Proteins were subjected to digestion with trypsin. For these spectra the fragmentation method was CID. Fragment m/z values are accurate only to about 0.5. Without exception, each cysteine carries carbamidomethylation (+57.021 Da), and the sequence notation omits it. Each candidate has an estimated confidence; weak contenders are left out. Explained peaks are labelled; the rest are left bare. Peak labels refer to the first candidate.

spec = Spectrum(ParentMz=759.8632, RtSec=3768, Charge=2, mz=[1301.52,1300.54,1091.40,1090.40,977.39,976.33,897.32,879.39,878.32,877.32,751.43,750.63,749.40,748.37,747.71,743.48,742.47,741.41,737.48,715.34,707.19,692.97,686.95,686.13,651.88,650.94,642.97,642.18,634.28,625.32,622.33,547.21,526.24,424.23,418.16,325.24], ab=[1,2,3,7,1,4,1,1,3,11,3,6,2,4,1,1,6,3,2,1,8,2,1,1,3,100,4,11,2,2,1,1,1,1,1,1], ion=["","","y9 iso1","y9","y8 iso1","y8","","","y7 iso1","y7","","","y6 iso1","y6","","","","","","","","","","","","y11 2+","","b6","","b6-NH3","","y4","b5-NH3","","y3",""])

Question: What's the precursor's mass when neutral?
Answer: With 1.00728 as the proton mass, (m/z − 1.00728) × 2 = 1517.712 Da.

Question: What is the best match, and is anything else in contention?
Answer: FAPINVENSEENR (0.99)

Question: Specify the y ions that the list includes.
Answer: y3, y4, y6, y7, y8, y9 and y11.

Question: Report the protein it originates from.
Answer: Fructose-bisphosphate aldolase (A0A8W8MNV7), residues 131 to 143 (not unique: other genes encoding it, 4).

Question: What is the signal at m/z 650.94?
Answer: m/z 650.94: y11 2+, the last 11 residues (PINVENSEENR), charge 2+.